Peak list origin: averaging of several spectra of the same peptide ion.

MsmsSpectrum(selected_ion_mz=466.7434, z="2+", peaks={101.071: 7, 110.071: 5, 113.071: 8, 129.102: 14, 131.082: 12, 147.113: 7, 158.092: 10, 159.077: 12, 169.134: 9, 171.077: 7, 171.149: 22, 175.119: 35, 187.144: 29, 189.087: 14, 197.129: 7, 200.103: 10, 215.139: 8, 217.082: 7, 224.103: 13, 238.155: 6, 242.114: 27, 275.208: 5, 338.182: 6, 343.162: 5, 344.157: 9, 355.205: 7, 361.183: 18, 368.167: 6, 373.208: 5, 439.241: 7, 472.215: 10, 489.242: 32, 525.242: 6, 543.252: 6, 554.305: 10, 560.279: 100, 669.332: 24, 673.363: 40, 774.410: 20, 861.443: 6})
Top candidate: ASTLAQGER, 0.99
Modifications: none | Monoisotopic mass: 931.4723 Da | Matched intensity: 72% | Cleavages seen: 7 of 8 | Protein: Integration host factor subunit beta (ihfB, P0A6Y1) | Order not fixed by the main ion series: G7-E8
Peak assignments:
101.071 immonium Q
131.082 a2
158.092 y1-17
159.077 b2
171.077 internal-ST-18
175.119 y1
187.144 internal-TL-28
189.087 internal-ST
197.129 internal-TL-18
200.103 internal-AQ
215.139 internal-TL
242.114 b3-18
344.157 y3-17
361.183 y3
373.208 b4
472.215 y4-17
489.242 y4
543.252 y5-17
560.279 y5
673.363 y6
774.410 y7
861.443 y8

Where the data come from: The material is from Escherichia coli. Acquired with HCD fragmentation.